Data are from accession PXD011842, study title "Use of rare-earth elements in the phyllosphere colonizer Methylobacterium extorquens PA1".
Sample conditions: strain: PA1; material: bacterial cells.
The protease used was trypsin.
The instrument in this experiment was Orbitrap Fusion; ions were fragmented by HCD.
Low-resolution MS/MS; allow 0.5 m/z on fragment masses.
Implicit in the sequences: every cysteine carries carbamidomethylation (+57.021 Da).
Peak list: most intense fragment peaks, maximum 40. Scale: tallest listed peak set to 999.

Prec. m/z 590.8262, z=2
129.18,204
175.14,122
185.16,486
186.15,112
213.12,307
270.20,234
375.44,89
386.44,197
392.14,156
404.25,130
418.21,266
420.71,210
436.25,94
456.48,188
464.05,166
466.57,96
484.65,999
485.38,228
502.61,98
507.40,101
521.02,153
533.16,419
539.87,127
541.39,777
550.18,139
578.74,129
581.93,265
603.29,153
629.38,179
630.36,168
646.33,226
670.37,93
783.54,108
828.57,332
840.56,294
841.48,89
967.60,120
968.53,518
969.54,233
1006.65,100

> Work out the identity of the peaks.
y_1 +R	175.14
y_4 +AAT	418.21
y_5 +D	533.16
y_6 +L	646.33
y_7 +H	783.54
y_7++	392.14
y_8 +G	840.56
y_8++	420.71
y_9++ +A	456.48
y_10 +G	968.53
y_10++	484.65
y_11++ +I	541.39
b_2 +VI	213.12
b_3 +G	270.20
b_11	1006.65
a_2	185.16
precursor-H2O++	581.93
y_8 13C	841.48
y_10 13C	969.54

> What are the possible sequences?
VIGAGHLDAATR [secure, 99%]